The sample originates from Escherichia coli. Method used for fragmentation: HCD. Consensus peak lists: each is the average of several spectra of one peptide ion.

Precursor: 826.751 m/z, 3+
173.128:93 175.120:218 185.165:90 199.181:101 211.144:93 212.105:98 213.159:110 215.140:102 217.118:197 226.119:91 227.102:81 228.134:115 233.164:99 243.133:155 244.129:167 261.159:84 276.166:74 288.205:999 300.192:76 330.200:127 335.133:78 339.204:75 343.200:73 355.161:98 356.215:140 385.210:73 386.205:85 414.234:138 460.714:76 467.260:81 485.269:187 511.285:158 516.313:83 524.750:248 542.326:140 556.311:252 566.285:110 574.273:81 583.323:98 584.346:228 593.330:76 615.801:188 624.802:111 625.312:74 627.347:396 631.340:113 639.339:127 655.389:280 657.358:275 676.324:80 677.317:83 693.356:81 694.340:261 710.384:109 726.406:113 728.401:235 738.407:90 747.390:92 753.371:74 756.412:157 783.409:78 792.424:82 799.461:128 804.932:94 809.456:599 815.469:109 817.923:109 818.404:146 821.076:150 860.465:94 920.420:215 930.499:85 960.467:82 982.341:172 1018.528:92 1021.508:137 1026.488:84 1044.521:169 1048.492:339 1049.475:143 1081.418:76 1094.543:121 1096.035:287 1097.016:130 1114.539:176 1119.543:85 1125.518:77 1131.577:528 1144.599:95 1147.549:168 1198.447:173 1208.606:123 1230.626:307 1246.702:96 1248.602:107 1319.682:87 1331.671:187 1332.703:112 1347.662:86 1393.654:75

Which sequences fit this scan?
1) EFRFNPEQVTVSNDNGKLDIR: 0.99

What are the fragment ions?
175.12 = y_1, 212.11 = internal NP, 217.12 = b_3^2, 227.10 = internal PE, 228.13 = internal QV, 288.21 = y_2, 300.19 = internal VTV, 355.16 = internal PEQ, 385.21 = y_3-18, 386.21 = y_3-17, 414.23 = internal GKLD, 460.71 = b_7^2, 516.31 = y_4, 524.75 = b_8^2, 566.29 = y_10^2, 574.27 = b_9^2, 615.80 = b_10-18^2, 624.80 = b_10^2, 625.31 = b_10^2 13C, 657.36 = y_12-18^2, 676.32 = b_5-18, 677.32 = b_5-17, 694.34 = b_5, 815.47 = y_7, 821.08 = parent-17^3, 920.42 = b_7, 930.50 = y_8, 1044.52 = y_9, 1048.49 = b_8, 1096.04 = b_19^2, 1114.54 = y_10-17, 1119.54 = a_9, 1131.58 = y_10, 1147.55 = b_9, 1230.63 = y_11, 1248.60 = b_10, 1319.68 = a_11, 1331.67 = y_12, 1347.66 = b_11

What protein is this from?
Nicotinate phosphoribosyltransferase (pncB, P18133), residues 90 to 110.